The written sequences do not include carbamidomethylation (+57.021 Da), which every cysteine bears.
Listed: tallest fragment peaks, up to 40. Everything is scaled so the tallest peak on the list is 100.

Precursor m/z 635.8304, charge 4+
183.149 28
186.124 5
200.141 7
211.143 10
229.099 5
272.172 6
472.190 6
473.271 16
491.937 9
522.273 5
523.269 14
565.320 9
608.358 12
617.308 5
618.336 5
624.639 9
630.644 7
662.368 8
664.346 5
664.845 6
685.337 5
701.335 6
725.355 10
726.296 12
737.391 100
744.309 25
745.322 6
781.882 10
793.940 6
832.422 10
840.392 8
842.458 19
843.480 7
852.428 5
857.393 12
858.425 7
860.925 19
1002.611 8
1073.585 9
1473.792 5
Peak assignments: 183.15 is internal LP-CO; 200.14 is a2; 211.14 is internal LP; 229.10 is internal PM; 472.19 is internal PMEN; 491.94 is y12 3+; 726.30 is b7-H2O; 737.39 is y12 2+; 744.31 is b7; 793.94 is y13 2+; 842.46 is y14 2+; 857.39 is b8; 1002.61 is y8; 1473.79 is y12
Hits:
1. QVASNEDLPIPMENPYKEPLKK 0.60
Neutral mass: 2539.292 Da

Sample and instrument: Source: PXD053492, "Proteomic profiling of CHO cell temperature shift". The sample is from Cricetulus griseus. Cells were lysed in RIPA buffer with sonication, then digested with trypsin by semi-automated SP3. Peptides were separated by nano C18 reversed-phase LC with a 150 min gradient and analysed by Orbitrap DDA (top 20 HCD) in positive mode. The sample: strain: CHO-K1 (monoclonal antibody producing); material: cells; medium: SFM-II; treatment: temperature shift to 31 °C. The digestion used trypsin. Instrument: Orbitrap Eclipse (fragmentation by HCD).